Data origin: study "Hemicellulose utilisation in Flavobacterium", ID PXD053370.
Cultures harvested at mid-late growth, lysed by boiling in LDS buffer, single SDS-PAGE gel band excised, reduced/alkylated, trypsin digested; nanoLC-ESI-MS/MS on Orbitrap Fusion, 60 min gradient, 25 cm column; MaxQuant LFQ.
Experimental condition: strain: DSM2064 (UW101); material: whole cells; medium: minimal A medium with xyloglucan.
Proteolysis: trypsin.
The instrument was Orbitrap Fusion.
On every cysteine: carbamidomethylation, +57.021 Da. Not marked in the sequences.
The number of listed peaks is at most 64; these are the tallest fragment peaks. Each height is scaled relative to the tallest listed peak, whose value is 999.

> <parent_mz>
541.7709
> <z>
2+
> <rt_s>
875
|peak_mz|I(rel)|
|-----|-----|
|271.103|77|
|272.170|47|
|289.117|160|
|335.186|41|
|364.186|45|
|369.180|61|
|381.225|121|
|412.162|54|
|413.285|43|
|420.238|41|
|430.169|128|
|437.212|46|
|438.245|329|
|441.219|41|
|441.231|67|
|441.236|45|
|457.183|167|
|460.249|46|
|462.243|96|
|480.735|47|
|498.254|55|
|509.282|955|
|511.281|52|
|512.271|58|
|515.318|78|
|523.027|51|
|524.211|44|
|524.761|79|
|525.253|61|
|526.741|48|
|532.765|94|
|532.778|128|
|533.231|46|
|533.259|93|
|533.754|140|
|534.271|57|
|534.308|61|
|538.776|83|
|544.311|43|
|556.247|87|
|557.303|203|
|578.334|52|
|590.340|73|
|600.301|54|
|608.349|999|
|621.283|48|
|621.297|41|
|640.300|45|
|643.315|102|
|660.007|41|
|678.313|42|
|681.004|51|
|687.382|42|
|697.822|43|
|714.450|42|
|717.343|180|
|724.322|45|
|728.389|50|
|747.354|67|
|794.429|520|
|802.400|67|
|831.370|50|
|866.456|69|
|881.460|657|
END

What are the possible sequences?
SNSWVAGPHK (prob. 0.99)

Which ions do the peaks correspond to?
b3-H2O (271.103), b3 (289.117), y3 (381.225), y4 (438.245), y8^2 (441.236), b4-H2O (457.183), y9^2 (498.254), y5 (509.282), precursor-H2O^2 (532.765), precursor-NH3^2 (533.259), b5-H2O (556.247), y6 (608.349), y7 (794.429), y8 (881.460)

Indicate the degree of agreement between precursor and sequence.
The deviation from the calculated m/z of 541.7725 is -3.0 ppm.